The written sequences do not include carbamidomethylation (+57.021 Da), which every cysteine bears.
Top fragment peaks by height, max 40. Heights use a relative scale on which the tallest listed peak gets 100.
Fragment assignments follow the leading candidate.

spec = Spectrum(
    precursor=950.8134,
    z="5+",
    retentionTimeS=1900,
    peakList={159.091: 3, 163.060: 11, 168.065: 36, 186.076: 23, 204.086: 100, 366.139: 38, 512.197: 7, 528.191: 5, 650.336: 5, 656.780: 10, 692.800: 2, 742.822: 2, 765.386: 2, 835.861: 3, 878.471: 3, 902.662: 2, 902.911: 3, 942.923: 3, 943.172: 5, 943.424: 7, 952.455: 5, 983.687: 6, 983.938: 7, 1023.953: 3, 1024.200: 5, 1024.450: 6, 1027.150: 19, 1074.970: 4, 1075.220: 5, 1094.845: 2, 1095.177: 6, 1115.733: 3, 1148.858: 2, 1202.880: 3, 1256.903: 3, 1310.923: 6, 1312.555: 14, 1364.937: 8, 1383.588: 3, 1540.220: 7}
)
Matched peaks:
650.34: y6
1312.56: y12
656.78: y12^2
1383.59: y13
742.82: y14^2
835.86: y15^2
942.92: y17^2
765.39: b8
878.47: b9
168.07: HexNAc-2H2O oxonium
186.08: HexNAc-H2O oxonium
204.09: HexNAc oxonium
366.14: HexHexNAc oxonium
512.20: HexHexNAcFuc oxonium
528.19: Hex2HexNAc oxonium
1027.15: Y1^3
1094.85: Y2^3
1148.86: Y3^3
1202.88: Y4^3
1256.90: Y5^3
1540.22: Y1^2
159.09: imm(W)
1095.18: Y2^3 isotope
Candidate: AEIHGGSLINLTWTAPGDDYDHGTAHK, glycosylated (about 1874 Da of glycan, composition uncertain)
Probability correct: 90%
Other possibilities: n/a

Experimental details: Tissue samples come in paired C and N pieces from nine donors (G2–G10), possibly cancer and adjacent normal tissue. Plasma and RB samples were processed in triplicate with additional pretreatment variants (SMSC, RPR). Digestion was done with trypsin. Fragmentation type: HCD.